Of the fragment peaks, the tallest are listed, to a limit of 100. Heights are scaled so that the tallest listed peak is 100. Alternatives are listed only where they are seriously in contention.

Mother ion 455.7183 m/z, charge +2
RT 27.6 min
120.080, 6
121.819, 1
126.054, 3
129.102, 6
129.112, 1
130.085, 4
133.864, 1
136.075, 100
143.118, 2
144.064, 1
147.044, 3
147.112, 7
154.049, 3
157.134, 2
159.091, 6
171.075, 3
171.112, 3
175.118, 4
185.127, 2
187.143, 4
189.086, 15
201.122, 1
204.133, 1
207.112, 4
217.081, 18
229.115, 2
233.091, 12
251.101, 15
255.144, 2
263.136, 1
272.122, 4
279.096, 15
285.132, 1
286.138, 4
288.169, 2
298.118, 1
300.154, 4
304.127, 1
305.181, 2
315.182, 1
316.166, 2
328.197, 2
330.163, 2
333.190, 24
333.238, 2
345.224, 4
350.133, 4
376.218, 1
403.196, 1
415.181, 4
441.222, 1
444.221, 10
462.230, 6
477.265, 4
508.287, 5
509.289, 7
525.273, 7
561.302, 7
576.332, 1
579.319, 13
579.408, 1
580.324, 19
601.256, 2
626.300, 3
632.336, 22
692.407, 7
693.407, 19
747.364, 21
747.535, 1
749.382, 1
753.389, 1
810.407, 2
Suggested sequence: YDAVEWK (prob. 99%)
Chemical formula: C43H59N9O13 | Theoretical neutral mass: 909.4232 Da | Precursor mass error: -1.3 ppm | Intensity explained: 57% | Cleavages seen: 6 of 6 | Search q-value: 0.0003 | Organism: Caenorhabditis elegans | Observed mass: 909.422 Da | Order not fixed by the main ion series: none
Peak labels:
- y1, 147.112
- y2, 333.190
- y3, 462.230
- y4, 561.302
- y5, 632.336
- y6, 747.364
- b2, 279.096
- b3, 350.133
- y1-H2O, 129.102
- y1-NH3, 130.085
- y2-H2O, 315.182
- y2-NH3, 316.166
- y3-H2O, 444.221
- a2, 251.101
- int. AV-CO, 143.118
- int. AV, 171.112
- int. VE-CO, 201.122
- int. VE, 229.115
- int. DAV, 286.138
- int. AVE, 300.154
- int. DAVE, 415.181
- Imm-Y, 136.075
- Imm-W, 159.091

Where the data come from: The sample derives from Caenorhabditis elegans. Sample details: material: embryos; treatment: heat stress (26 °C); extract: GFP-Trap immunoprecipitation. Proteins were proteolysed with trypsin. Instrument: Orbitrap Exploris 480, HCD.